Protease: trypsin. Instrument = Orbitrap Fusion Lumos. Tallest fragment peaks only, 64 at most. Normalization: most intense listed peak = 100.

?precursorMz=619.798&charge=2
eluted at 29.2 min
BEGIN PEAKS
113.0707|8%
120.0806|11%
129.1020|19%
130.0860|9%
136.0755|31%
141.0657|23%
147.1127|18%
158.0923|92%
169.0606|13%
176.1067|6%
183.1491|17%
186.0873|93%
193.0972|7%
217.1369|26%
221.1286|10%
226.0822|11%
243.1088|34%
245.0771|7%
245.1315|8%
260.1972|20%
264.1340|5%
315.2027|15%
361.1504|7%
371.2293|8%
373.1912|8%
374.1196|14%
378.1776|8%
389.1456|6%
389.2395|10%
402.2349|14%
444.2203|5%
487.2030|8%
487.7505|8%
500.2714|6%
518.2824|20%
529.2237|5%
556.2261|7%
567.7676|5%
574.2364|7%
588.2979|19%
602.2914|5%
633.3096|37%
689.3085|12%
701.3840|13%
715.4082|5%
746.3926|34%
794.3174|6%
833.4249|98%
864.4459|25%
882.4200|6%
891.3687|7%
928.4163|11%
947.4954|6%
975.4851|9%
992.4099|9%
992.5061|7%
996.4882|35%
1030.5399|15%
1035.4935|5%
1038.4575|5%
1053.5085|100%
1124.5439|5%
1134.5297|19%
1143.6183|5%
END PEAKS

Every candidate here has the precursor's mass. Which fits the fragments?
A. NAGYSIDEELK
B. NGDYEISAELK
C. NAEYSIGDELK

It's A: NAGYSIDEELK.

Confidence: 0.99
Fragment assignments: [(147.1127, "y1+"), (260.1972, "y2+"), (389.2395, "y3+"), (518.2824, "y4+"), (633.3096, "y5+"), (746.3926, "y6+"), (833.4249, "y7+"), (996.4882, "y8+"), (1053.5085, "y9+"), (1124.5439, "y10+"), (186.0873, "b2+"), (243.1088, "b3+"), (129.1020, "y1-H2O+"), (130.0860, "y1-NH3+"), (371.2293, "y3-H2O+"), (500.2714, "y4-H2O+"), (1035.4935, "y9-H2O+"), (169.0606, "b2-NH3+"), (226.0822, "b3-NH3+"), (389.1456, "b4-NH3+"), (158.0923, "a2+"), (245.0771, "int DE"), (374.1196, "int DEE"), (487.2030, "int IDEE"), (136.0755, "imm(Y)")]
Likely interfering peptide: MLQYIGESPAK, charge 2, m/z 618.82; its peaks: b2+ 245.1315, y3+ 315.2027, b3+ 373.1912, y4+ 402.2349, y6+ 588.2979, y7+ 701.3840, y8+ 864.4459, y9+ 992.5061